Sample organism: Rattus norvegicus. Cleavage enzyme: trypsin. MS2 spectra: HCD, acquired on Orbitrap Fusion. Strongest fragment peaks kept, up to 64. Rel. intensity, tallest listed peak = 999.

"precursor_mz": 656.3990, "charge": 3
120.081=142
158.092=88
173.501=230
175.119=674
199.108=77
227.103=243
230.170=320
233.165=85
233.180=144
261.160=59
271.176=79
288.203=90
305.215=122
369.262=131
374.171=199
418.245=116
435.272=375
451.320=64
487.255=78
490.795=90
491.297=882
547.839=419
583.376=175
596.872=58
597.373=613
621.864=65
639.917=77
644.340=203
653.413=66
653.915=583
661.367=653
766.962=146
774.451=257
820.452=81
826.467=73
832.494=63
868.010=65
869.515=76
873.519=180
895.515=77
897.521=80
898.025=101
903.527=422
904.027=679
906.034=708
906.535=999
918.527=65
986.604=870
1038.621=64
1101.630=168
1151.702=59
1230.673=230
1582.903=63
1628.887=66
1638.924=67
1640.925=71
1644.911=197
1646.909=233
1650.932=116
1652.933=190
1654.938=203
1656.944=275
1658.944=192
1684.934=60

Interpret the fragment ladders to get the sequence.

A precursor at m/z 656.3990 with charge 3+ means a neutral mass of 1966.175 Da.

We read the y series from the C-terminus, starting from water plus a proton (19.018):
y1 175.119: +156.101 = R
y2 288.203: +113.084 = L/I
y3 435.272: +147.069 = F
y5 661.367: +226.095 = a gap (could be E + P, in either order)
y6 774.451: +113.084 = L/I
y7 873.519: +99.068 = V
y8 986.604: +113.085 = L/I
y9 1101.630: +115.026 = D
y10 1230.673: +129.043 = E
Step from the final y ion to the whole peptide (MH+): 736.51 = K(+304.21) with the terminal +304.21

Together the steps give (tmtpro)-K(tmtpro)EDLVL<226.095>FLR, with each open stretch written as its mass. Any L could be I.

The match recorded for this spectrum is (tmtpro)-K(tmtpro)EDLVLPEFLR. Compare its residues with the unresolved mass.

226.095 Da is PE, whose residues add up to 226.095.
The peptide's calculated mass is 1966.175 Da.

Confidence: almost certain, 99%
Peak annotations: immonium F at 120.081, y1-NH3 at 158.092, y1 at 175.119, int(PE-CO) at 199.108, int(PE) at 227.103, int(FL-CO) at 233.165, int(FL) at 261.160, y2-NH3 at 271.176, y2 at 288.203, cleaved tag at 305.215, b1^2 at 369.262, int(PEF) at 374.171, y3-NH3 at 418.245, y3 at 435.272, int(LPEF) at 487.255, b3^2 at 491.297, b4^2 at 547.839, b5^2 at 597.373, y5-NH3 at 644.340, b6^2 at 653.915, y5 at 661.367, b8^2 at 766.962, y6 at 774.451, y7 at 873.519, y8 at 986.604, y9 at 1101.630, y10 at 1230.673